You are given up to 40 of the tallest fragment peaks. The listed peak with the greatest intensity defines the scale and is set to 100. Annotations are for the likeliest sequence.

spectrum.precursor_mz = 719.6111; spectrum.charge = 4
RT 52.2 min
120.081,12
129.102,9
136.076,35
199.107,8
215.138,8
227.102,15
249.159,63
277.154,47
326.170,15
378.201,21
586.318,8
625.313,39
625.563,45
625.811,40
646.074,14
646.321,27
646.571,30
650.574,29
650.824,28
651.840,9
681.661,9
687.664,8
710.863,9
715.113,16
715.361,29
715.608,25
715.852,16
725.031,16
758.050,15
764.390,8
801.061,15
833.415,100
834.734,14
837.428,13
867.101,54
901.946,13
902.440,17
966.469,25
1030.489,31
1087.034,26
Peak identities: 120.081 (imm F), 136.076 (imm Y), 199.107 (internal TP), 215.138 (internal LT), 227.102 (internal PE), 249.159 (a2), 277.154 (b2), 326.170 (internal PEV), 378.201 (b3), 586.318 (y11^2), 625.313 (y22^4), 625.563 (y22^4+i), 625.811 (y22^4+2i), 650.574 (y23^4), 650.824 (y23^4+i), 651.840 (y12^2), 715.113 (p-H2O^4), 715.361 (p-NH3^4), 715.608 (p-NH3^4+i), 715.852 (p-NH3^4+2i), 725.031 (y19^3), 758.050 (y20^3), 801.061 (y21^3), 833.415 (y22^3), 837.428 (y15^2), 867.101 (y23^3), 901.946 (y16^2), 966.469 (y17^2), 1030.489 (y18^2), 1087.034 (y19^2)
Leading candidate: YLTPEVIQEEFSHMLIC[Carbamidomethyl]RAGAPASR
Probability: 90%
PTMs: carbamidomethylation on C17
Molecular formula: C126H199N35O38S2
Monoisotopic mass: 2874.4157 Da
Intensity explained: 85%

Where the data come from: Sample details: run type: standard. The technique used to fragment the peptides was HCD. Material: synthetic peptides.